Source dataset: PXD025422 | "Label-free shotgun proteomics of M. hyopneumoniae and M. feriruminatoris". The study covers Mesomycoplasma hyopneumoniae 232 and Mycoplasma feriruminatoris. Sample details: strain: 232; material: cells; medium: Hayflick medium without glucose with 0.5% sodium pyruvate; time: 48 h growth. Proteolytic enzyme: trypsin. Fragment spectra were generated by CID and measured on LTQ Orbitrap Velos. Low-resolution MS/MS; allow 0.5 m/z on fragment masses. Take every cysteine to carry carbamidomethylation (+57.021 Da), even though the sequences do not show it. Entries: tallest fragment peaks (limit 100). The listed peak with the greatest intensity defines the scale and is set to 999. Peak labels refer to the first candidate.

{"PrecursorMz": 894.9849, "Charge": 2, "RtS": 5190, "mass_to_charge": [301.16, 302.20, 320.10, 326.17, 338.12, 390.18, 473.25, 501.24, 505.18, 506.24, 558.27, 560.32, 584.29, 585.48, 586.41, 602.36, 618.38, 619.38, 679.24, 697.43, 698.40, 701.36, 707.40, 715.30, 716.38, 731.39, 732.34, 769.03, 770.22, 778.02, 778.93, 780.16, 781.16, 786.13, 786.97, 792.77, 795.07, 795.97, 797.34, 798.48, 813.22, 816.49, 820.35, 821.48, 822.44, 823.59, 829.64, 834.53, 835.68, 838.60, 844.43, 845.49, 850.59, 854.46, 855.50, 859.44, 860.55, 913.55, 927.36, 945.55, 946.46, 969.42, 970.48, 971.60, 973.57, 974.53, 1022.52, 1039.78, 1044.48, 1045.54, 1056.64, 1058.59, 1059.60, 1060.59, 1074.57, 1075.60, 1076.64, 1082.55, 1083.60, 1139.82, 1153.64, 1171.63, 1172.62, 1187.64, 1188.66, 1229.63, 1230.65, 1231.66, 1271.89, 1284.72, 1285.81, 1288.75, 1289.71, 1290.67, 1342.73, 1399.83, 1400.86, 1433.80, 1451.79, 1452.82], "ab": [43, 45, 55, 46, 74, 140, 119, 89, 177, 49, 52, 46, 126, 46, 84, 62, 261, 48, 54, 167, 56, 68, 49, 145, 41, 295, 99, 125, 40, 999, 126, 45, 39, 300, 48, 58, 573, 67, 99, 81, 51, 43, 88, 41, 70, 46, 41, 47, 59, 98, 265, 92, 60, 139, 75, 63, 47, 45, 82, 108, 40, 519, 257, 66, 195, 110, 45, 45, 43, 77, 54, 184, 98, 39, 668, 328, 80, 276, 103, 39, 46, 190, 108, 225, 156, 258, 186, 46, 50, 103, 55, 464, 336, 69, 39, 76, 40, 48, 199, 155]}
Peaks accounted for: y3 +SQR at 390.18 | y4 +D at 505.18 | y5 +L at 618.38 | y6 +L at 731.39 | y7 +L at 844.43 | y8 +E at 973.57 | y9 +T at 1074.57 | y10 +I at 1187.64 | y11 +T at 1288.75 | y12 +Y at 1451.79 | y13++ +H at 795.07 | y14++ +S at 838.60 | b3 +LSH at 338.12 | b4 +Y at 501.24 | b5 +T at 602.36 | b6 +I at 715.30 | b7 +T at 816.49 | b8 +E at 945.55 | b9 +L at 1058.59 | b10 +L at 1171.63 | b10++ at 586.41 | b11 +L at 1284.72 | b12 +D at 1399.83 | y9-H2O at 1056.64 | y12-H2O at 1433.80 | y13-H2O++ at 786.13 | b3-H2O at 320.10 | b5-H2O at 584.29 | b6-H2O at 697.43 | b8-H2O at 927.36 | b10-H2O at 1153.64 | a4 at 473.25 | y4 iso1 at 506.24 | b5-H2O iso1 at 585.48 | y5 iso1 at 619.38 | b6-H2O iso1 at 698.40 | b6 iso1 at 716.38 | y6 iso1 at 732.34 | y7 iso1 at 845.49 | b8 iso1 at 946.46 | y8 iso1 at 974.53 | b9 iso1 at 1059.60 | y9 iso1 at 1075.60 | b10 iso1 at 1172.62 | y10 iso1 at 1188.66 | b11 iso1 at 1285.81 | y11 iso1 at 1289.71 | b12 iso1 at 1400.86 | y12 iso1 at 1452.82
Match: LSHYTITELLLDSQR (highly likely, 90%)
PTMs: none
Chemical formula: C79H129N21O26
Precursor mass error: +7.5 ppm
Matched intensity: 59%
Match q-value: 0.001
Source protein: DUF1410 domain-containing protein (mhp447, Q600K8)
Residues: 1003-1017
Species: Mesomycoplasma hyopneumoniae